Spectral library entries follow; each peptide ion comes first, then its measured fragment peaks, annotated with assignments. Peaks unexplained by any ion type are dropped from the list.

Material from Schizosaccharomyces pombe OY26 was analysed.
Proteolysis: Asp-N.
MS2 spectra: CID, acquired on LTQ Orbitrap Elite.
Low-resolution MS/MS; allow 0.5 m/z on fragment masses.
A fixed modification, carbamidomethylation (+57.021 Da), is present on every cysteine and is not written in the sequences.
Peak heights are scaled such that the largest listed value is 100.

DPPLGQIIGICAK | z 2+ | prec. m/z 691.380
m/z:548.2; RelativeIntensity:4.6; label:y5
m/z:585.4; RelativeIntensity:9.1; label:y11++
m/z:757.3; RelativeIntensity:9.7; label:y7-NH3
m/z:774.2; RelativeIntensity:100.0; label:y7
m/z:834.4; RelativeIntensity:4.2; label:b8
m/z:959.4; RelativeIntensity:5.6; label:y9
m/z:1169.5; RelativeIntensity:4.2; label:y11
Chance of being right: 99%